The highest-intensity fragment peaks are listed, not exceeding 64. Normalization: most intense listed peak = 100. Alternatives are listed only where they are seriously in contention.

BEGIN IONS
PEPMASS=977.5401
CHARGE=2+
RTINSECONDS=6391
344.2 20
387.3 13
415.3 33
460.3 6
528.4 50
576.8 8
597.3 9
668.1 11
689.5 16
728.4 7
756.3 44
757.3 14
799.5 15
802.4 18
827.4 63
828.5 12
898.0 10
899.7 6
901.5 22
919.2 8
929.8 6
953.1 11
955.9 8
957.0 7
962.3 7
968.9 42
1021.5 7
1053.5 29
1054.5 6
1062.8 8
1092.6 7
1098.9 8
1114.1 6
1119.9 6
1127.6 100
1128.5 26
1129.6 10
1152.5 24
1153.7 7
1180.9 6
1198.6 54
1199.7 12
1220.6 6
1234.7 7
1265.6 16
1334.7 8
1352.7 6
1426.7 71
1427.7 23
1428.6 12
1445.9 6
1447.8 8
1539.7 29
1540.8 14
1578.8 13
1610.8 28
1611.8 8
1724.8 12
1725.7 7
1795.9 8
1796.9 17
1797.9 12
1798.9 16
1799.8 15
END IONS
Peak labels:
1127.6,y10
1426.7,y12
827.4,b5
1198.6,y11
528.4,b3
756.3,b4
968.9,precursor-H2O++
415.3,b2
1053.5,b7
1539.7,y13
1610.8,y14
1128.5,y10 isotope
1152.5,b8
1427.7,y12 isotope
901.5,y8
344.2,b1
802.4,y7
689.5,y6
1265.6,b9
799.5,a5
757.3,b4 isotope
1540.8,y13 isotope
1578.8,b12
387.3,a2
1199.7,y11 isotope
828.5,b5 isotope
1611.8,y14 isotope
1334.7,b10-H2O
1447.8,b11-H2O
728.4,a4
1153.7,b8 isotope
1054.5,b7 isotope
1352.7,b10
Rank 1: (tmt)-NALC(nem)APEVISLINSR
Reliability: very strong, 99%
Chemical formula: C82[13C]4H145N22[15N]O26S | Calculated monoisotopic mass: 1953.0556 Da | Precursor error: +5.1 ppm | Explained intensity: 75% | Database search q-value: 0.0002 | Protein match: FAS-associated factor 2 (Faf2, Q3TDN2) | Protein positions: 191-205 | Observed mass: 1953.066 Da | Order not shown by the fragments: P6-E7, N13-R15

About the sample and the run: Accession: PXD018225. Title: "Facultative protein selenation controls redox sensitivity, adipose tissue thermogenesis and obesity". The sample under study is from Mus musculus. The peptides come from proteins digested with trypsin. MS2 spectra: CID, acquired on LTQ Orbitrap Velos. Expect fragment mass errors of up to 0.5 m/z.